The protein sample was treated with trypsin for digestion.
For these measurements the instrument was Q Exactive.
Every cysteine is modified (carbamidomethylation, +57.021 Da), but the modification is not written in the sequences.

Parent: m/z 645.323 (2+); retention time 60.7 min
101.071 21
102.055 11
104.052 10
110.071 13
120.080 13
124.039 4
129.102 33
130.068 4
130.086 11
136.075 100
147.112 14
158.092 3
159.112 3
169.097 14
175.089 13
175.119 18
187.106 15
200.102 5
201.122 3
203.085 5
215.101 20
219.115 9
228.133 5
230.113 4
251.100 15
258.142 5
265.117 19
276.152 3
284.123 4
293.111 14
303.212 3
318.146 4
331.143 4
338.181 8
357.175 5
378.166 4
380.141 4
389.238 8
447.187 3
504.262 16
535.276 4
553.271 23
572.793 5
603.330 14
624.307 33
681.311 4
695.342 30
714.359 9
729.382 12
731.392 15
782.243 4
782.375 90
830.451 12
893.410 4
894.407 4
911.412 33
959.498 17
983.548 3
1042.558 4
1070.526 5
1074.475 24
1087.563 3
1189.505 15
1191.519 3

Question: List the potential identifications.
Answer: MAQEVQVDIEK [secure, 99%]

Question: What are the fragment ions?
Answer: 147.112: y1+; 276.152: y2+; 389.238: y3+; 504.262: y4+; 603.330: y5+; 731.392: y6+; 830.451: y7+; 959.498: y8+; 1087.563: y9+; 203.085: b2+; 331.143: b3+; 129.102: y1-H2O+; 130.086: y1-NH3+; 258.142: y2-H2O+; 714.359: y6-NH3+; 1070.526: y9-NH3+; 535.276: y9-H2O++; 175.089: a2+; 101.071: immonium Q; 102.055: immonium E; 104.052: immonium M
Probably co-isolated: VDYESAASQYR, 2+, precursor 644.79. Ions: 175.119: y1+; 215.101: b2+; 338.181: y2+; 378.166: b3+; 553.271: y4+; 624.307: y5+; 695.342: y6+; 782.375: y7+; 911.412: y8+; 1074.475: y9+; 1189.505: y10+